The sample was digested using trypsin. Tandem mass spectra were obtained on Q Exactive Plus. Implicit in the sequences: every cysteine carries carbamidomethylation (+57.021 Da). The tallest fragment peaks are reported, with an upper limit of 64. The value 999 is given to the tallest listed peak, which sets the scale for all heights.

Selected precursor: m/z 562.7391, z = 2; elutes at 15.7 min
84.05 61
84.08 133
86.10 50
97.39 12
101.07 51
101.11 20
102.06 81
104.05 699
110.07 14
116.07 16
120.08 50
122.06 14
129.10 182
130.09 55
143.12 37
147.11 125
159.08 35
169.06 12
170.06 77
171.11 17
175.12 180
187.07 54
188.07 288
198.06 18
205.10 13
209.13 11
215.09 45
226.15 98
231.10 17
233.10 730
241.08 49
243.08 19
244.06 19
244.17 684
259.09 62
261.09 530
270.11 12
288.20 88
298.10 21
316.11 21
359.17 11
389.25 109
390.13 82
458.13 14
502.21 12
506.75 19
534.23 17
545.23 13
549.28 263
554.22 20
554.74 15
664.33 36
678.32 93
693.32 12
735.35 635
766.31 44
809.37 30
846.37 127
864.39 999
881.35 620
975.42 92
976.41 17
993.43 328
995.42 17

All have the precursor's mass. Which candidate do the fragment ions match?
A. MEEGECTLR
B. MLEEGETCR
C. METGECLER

Candidate A, MEEGECTLR. Per candidate, the matched b and y ions number 10 for A, 2 for B and 4 for C.

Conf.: very high
What each peak is: y1 +R at 175.12 | y2 +L at 288.20 | y3 +T at 389.25 | y4 +C at 549.28 | y5 +E at 678.32 | y6 +G at 735.35 | y7 +E at 864.39 | y8 +E at 993.43 | b2 +ME at 261.09 | b3 +E at 390.13 | y6-H2O^2+ at 359.17 | y7-H2O at 846.37 | y8-H2O at 975.42 | y8-NH3 at 976.41 | b2-H2O at 243.08 | a2 at 233.10 | parent-NH3^2+ at 554.22 | internal-EG-CO at 159.08 | internal-EG-H2O at 169.06 | internal-EG at 187.07 | internal-EE-CO at 231.10 | internal-EE-H2O at 241.08 | internal-EE at 259.09 | internal-EEG-H2O at 298.10 | internal-EEG at 316.11 | E-H2O immonium at 84.05 | L/I immonium at 86.10 | E immonium at 102.06 | M immonium at 104.05